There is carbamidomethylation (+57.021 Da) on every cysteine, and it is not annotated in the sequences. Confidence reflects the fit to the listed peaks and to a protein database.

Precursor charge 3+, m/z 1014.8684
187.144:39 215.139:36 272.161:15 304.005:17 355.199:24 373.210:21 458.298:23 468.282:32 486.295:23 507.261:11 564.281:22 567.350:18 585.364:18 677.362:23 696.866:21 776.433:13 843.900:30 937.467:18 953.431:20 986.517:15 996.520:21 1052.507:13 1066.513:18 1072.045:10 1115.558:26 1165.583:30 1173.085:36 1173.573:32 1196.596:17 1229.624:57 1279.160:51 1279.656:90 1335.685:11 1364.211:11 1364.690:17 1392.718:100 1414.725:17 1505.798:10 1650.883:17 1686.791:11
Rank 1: TLTGIVIDSGDGVTHAIPVAEGYVIGSCIK
Reliability: confident, 99%
Formula: C134H220N34O44S
Intensity explained: 79%
Cleavages seen: 16 of 29
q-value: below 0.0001
Observed mass: 3041.583 Da
Order not shown by the fragments: T1-L2, G10-A16, P18-V19, A20-E21, G22-Y23, S27-K30
Annotated peaks:
- 507.261: y_4
- 564.281: y_5
- 677.362: y_6
- 776.433: y_7
- 996.520: y_9
- 1196.596: y_11
- 1392.718: y_13
- 696.866: y_13++
- 1505.798: y_14
- 1072.045: y_21++
- 1115.558: y_22++
- 1173.085: y_23++
- 1229.624: y_24++
- 1279.160: y_25++
- 1335.685: y_26++
- 1364.211: y_27++
- 1414.725: y_28++
- 215.139: b_2
- 373.210: b_4
- 486.295: b_5
- 585.364: b_6
- 1650.883: b_17
- 355.199: b_4-H2O
- 468.282: b_5-H2O
- 567.350: b_6-H2O
- 187.144: a_2
- 458.298: a_5
- 272.161: int(LTG)
- 1279.656: y_25++ 13C

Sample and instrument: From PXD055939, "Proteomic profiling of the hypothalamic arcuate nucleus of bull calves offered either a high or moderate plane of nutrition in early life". Species: Bos taurus. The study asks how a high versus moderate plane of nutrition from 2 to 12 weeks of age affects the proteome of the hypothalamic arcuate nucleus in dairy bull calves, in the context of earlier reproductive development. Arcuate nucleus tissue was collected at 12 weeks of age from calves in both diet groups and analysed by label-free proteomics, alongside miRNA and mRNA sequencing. Sample conditions: material: hypothalamic arcuate nucleus. Digestion enzyme: trypsin. Note that the data were acquired on Q Exactive HF with HCD fragmentation.